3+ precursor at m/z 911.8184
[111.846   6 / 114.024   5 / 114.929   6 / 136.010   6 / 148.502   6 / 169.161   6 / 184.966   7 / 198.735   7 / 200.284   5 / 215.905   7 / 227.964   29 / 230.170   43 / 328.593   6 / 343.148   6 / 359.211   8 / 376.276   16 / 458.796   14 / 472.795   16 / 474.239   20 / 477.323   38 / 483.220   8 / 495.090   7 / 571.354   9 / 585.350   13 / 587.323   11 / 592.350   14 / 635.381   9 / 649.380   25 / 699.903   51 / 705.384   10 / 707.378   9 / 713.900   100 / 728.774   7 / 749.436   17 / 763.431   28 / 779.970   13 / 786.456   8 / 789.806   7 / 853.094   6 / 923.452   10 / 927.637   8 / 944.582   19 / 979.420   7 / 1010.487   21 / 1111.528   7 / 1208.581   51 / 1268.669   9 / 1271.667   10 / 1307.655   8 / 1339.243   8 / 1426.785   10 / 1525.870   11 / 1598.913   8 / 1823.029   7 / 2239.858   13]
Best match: [TMT6plex]-EDLK[TMT6plex]PQQEVPTSTDDDTK[TMT6plex]
Certainty: near certain, 99%
Modifications: a TMT 6/10/11-plex tag on the N-terminus, a TMT 6/10/11-plex tag on K4 and a TMT 6/10/11-plex tag on K18; Chemical formula: C108[13C]12H196N25[15N]3O43; Matched intensity: 61%; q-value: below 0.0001; Order not shown by the fragments: P5-Q6, T13-D14
Interpreted peaks:
- tag ion, 230.17
- b1, 359.21
- y1, 376.28
- b4^2+, 472.80
- b2, 474.24
- y2, 477.32
- int. PQQE, 483.22
- b6^2+, 585.35
- b3, 587.32
- y3, 592.35
- b7^2+, 649.38
- b8-NH3^2+, 705.38
- y4, 707.38
- b8^2+, 713.90
- b9^2+, 763.43
- y6, 923.45
- b4, 944.58
- y7, 1010.49
- y8, 1111.53
- y9, 1208.58
- y10, 1307.66
- b8, 1426.79
- b9, 1525.87

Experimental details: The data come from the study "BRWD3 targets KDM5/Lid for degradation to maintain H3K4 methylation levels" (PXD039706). Sampled organism(s): Drosophila melanogaster. The sample: material: embryos; time: 18-24 h after egg laying; extract: anti-HA immunoprecipitation; mixed conditions: BRWD3-HA IP and Oregon-R control IP, 3 replicates each. The sample was digested using trypsin. Precursors were fragmented using HCD; instrument: Orbitrap Fusion.